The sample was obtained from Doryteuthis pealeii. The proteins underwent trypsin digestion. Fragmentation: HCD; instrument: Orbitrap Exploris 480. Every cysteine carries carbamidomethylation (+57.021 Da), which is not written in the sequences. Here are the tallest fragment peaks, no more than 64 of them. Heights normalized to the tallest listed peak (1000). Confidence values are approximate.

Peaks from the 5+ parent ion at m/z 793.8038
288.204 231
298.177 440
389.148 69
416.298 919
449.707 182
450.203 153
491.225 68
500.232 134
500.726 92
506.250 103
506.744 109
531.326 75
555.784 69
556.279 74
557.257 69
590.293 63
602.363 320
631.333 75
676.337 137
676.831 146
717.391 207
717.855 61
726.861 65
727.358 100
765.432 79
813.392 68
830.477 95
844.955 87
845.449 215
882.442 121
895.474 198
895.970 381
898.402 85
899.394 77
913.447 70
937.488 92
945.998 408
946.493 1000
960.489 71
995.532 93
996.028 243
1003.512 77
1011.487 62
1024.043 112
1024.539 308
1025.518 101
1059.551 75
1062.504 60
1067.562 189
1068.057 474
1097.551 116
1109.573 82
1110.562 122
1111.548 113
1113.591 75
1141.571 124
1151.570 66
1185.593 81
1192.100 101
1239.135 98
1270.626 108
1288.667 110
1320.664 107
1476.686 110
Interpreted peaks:
- b3-H2O, 298.177
- y3, 416.298
- y4, 531.326
- y5, 602.363
- y6, 717.391
- y7, 830.477
- y14^2+, 844.955
- y15^2+, 895.474
- y15^2+ 13C, 895.970
- y16-NH3^2+, 937.488
- y16^2+, 945.998
- y17^2+, 995.532
- y18^2+, 1024.043
- y19^2+, 1067.562
- y19^2+ 13C, 1068.057
- y23^2+, 1270.626
Leading candidate: LTTPTYGDLNHLVSATM[Oxidation]SGVTTCLRFPGQLN[Deamidated]ADLRK (85%); or none of these (15%)
Precursor error: +0.1 ppm | Intensity explained: 41% | Cleavages seen: 12 of 35 | Protein: Tubulin beta chain (A4D0I1) | Residues: 217-252 | Residues whose order the peaks leave open: L1-V13, S14-M17, C23-Q29, L34-K36